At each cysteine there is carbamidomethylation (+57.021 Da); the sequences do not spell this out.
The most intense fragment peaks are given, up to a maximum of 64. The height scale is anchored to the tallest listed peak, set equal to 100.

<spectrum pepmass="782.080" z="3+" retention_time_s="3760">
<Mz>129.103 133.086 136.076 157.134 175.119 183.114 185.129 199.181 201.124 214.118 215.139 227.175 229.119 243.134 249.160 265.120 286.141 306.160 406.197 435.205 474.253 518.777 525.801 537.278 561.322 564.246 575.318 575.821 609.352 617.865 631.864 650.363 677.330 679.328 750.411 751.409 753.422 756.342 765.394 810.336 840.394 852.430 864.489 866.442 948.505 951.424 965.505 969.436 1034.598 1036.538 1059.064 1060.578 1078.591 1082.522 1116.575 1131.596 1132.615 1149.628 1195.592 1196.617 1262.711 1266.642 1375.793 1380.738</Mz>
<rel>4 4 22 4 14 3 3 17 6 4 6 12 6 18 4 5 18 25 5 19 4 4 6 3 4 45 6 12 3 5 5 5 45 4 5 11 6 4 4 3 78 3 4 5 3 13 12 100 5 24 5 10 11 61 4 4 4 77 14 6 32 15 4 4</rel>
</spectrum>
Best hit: IDGITIHQSLAIIEYLEEMR
Posterior probability: 99%
Calculated mass: 2343.2144 Da
From protein: Maleylacetoacetate isomerase (GSTZ1, O43708)
Measured neutral mass: 2343.218 Da
Residues the ladder does not order: I1-D2, I4-I6, Q8-S9
Marked peaks: [(136.08, "immonium Y"), (157.13, "internal LA-CO"), (175.12, "y1"), (185.13, "internal LA"), (199.18, "internal II-CO"), (201.12, "a2"), (215.14, "internal IT"), (227.18, "internal II"), (229.12, "b2"), (243.13, "internal IE"), (286.14, "b3"), (306.16, "y2"), (406.20, "internal IEY"), (435.21, "y3"), (474.25, "b9-H2O++"), (564.25, "y4"), (575.32, "b11++"), (631.86, "b12++"), (677.33, "y5"), (750.41, "b7"), (840.39, "y6"), (866.44, "y14++"), (951.42, "y7-H2O"), (965.51, "b9"), (969.44, "y7"), (1060.58, "b10-H2O"), (1078.59, "b10"), (1082.52, "y8"), (1149.63, "b11"), (1262.71, "b12"), (1266.64, "y10"), (1375.79, "b13")]

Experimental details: Origin (species): Homo sapiens. The proteins were cleaved with trypsin. The method of fragmentation was HCD.